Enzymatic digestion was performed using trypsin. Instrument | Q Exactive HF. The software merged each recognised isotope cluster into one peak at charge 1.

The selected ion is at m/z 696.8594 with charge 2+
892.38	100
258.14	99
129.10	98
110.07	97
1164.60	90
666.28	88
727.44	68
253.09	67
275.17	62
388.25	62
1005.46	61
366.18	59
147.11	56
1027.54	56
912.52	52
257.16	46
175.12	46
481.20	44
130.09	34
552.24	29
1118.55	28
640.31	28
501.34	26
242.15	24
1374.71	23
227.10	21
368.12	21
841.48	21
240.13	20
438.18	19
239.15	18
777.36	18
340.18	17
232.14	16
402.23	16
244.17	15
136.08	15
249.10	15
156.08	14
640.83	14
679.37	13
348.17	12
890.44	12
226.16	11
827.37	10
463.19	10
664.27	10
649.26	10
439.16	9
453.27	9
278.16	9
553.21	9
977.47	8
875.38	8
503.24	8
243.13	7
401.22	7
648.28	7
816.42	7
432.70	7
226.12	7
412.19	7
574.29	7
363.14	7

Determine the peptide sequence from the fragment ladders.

Precursor m/z = 696.8594, charge = 2+, neutral mass = 1391.704 Da.

Start at 19.018 (water plus a proton) and follow the y series from the C-terminus:
y1 147.11: +128.09 = K
y2 275.17: +128.06 = Q
y3 388.25: +113.08 = L/I
y4 501.34: +113.09 = L/I
y6 727.44: +226.10 = a gap (could be E + P, in either order)
y7 841.48: +114.04 = N
y8 912.52: +71.04 = A
y9 1027.54: +115.02 = D
y10 1164.60: +137.06 = H
Spacing between the final y ion and MH+: 228.11 = a gap (could be D + L/I, or E + V, or M + P, in either order)

From a start of one proton (1.007), the b ions read from the N-terminal end:
b? 366.18: +365.17 = a gap (residues unknown)
b? 481.20: +115.02 = D
b? 552.24: +71.04 = A
b? 666.28: +114.04 = N
b? 892.38: +226.10 = a gap (could be E + P, in either order)
b? 1005.46: +113.08 = L/I
b? 1118.55: +113.09 = L/I
What remains between the final b ion and the whole peptide (MH+, less water)? 256.15 = a gap (could be K + Q, in either order)

What the steps support is {228.11}HDAN{226.10}LLQK; they leave the rest open. Any L could be I.

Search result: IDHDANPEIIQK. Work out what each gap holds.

- ID: calculated 228.111, observed 228.11
- PE: calculated 226.095, observed 226.10
Total: 1391.704 Da calculated, 1391.704 Da from the precursor.

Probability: 99%
Explained peaks: 110.07 = Imm-H | 129.10 = y1-H2O | 130.09 = y1-NH3 | 147.11 = y1 | 227.10 = internal PE | 242.15 = internal IQ | 243.13 = internal EI | 253.09 = internal DH | 257.16 = y2-H2O | 258.14 = y2-NH3 | 275.17 = y2 | 340.18 = internal PEI | 348.17 = b3-H2O | 366.18 = b3 | 368.12 = internal DHD | 388.25 = y3 | 412.19 = internal ANPE | 438.18 = b8-NH3++ | 453.27 = internal PEII | 463.19 = b4-H2O | 481.20 = b4 | 501.34 = y4 | 503.24 = b9++ | 552.24 = b5 | 574.29 = y10-NH3++ | 640.31 = y11++ | 648.28 = b6-H2O | 649.26 = b6-NH3 | 666.28 = b6 | 727.44 = y6 | 841.48 = y7 | 892.38 = b8 | 912.52 = y8 | 977.47 = a9 | 1005.46 = b9 | 1027.54 = y9 | 1118.55 = b10 | 1164.60 = y10